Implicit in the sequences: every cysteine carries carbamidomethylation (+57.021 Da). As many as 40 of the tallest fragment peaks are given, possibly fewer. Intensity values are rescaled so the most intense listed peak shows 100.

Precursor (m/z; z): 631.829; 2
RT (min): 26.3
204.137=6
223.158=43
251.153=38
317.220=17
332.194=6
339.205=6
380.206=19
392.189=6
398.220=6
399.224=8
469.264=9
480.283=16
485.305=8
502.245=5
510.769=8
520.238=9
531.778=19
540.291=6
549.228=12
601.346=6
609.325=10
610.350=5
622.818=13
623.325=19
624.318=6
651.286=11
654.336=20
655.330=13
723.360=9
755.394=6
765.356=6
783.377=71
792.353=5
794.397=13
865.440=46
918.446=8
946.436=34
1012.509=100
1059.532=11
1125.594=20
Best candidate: HLFAANEYLGK - 0.99
Modifications: none | Elemental formula: C59H87N15O16 | Calculated monoisotopic mass: 1261.6455 Da | Matched intensity: 83% | Protein match: Queuine tRNA-ribosyltransferase (tgt, A0ABY0M4W4) | Position in protein: 324-334 | Neutral mass: 1261.643 Da | Order taken from the database: G10-K11
Ions assigned: y2+ at 204.137, y3+ at 317.220, y4+ at 480.283, y5+ at 609.325, y6+ at 723.360, y7+ at 794.397, y8+ at 865.440, y9+ at 1012.509, y10+ at 1125.594, b2+ at 251.153, b3+ at 398.220, b4+ at 469.264, b5+ at 540.291, b6+ at 654.336, b7+ at 783.377, b7++ at 392.189, b8+ at 946.436, b9+ at 1059.532, b3-H2O+ at 380.206, b7-H2O+ at 765.356, a2+ at 223.158, a8+ at 918.446, precursor-H2O++ at 622.818, precursor-NH3++ at 623.325, int. LFA at 332.194, int. NEYL at 520.238

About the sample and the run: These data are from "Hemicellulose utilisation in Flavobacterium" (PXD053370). The material is from Flavobacterium sp. F52. The sample: material: whole cells; medium: minimal A medium with glucose. Digested with trypsin. Mass spectrometer used: Orbitrap Fusion.